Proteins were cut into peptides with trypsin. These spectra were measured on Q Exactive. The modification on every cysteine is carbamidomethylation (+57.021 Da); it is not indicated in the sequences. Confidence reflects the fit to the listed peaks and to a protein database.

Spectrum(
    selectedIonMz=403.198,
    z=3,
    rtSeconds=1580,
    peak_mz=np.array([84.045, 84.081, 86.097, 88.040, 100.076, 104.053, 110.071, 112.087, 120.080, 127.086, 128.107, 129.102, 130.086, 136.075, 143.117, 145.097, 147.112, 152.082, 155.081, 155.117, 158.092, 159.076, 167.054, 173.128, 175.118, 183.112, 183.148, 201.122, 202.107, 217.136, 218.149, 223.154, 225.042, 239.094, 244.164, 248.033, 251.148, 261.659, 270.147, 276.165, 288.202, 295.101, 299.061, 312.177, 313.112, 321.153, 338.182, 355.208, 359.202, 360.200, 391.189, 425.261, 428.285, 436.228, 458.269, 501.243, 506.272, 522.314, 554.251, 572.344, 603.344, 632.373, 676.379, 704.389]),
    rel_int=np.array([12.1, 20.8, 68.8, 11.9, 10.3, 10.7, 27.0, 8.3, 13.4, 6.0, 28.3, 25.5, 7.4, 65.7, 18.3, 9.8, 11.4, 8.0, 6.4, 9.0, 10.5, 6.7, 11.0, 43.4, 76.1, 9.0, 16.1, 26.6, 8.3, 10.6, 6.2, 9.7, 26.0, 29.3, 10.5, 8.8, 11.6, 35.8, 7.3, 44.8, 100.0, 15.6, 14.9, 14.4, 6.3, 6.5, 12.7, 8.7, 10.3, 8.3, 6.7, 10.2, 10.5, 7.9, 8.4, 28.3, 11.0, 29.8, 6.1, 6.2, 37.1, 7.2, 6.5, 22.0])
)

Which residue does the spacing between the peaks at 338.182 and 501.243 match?
The separation is 163.061, consistent with tyrosine (Y) at residue mass 163.063.

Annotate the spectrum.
{"175.118": "y1 +R", "338.182": "y2 +Y", "501.243": "y3 +Y", "251.148": "b2 +HL", "436.228": "b4 +GQ", "158.092": "y1-NH3", "321.153": "y2-NH3", "223.154": "a2", "84.045": "immonium Q-NH3", "86.097": "immonium L/I", "88.040": "immonium D", "110.071": "immonium H", "112.087": "immonium R-NH3", "136.075": "immonium Y"}

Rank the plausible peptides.
HLGQDGVYYR (0.99)

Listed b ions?
b2 and b4.

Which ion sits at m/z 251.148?
It is b2 at m/z 251.148: the first 2 residues (HL), charge 1+.

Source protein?
6-phosphogluconolactonase (NITMOv2_0099, A0A0K2GJN2), residues 418 to 427.

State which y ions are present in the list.
y1, y2 and y3.